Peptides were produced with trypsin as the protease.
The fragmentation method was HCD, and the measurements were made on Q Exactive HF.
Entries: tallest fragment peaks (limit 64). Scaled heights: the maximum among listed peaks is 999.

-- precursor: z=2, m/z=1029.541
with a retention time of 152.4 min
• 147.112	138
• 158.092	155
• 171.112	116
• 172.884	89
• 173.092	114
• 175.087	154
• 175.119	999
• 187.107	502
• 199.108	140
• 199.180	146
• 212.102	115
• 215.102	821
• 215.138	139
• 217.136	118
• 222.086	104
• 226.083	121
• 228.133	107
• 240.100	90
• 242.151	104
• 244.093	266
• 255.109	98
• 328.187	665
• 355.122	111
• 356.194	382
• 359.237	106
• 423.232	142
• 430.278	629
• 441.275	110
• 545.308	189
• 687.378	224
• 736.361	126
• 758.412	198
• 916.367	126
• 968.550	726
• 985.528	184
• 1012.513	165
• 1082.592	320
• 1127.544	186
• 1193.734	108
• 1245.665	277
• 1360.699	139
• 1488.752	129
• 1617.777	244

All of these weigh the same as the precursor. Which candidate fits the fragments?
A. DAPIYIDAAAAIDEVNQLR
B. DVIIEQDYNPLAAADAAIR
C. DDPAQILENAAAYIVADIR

B; DVIIEQDYNPLAAADAAIR. Ion matches (b and y): 2 for A, 15 for B and 1 for C.

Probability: 90%
Assigned peaks: y1 = 175.12; b2 = 215.10; y10 = 968.55; b3 = 328.19; y4 = 430.28; a2 = 187.11; y11 = 1082.59; y12 = 1245.67; int. QD = 244.09; y15 = 1617.78; y7 = 687.38; y8 = 758.41; y5 = 545.31; y1-NH3 = 158.09; y13 = 1360.70; y14 = 1488.75; y14-NH3++ = 736.36; int. NP = 212.10; b4 = 441.28; y3 = 359.24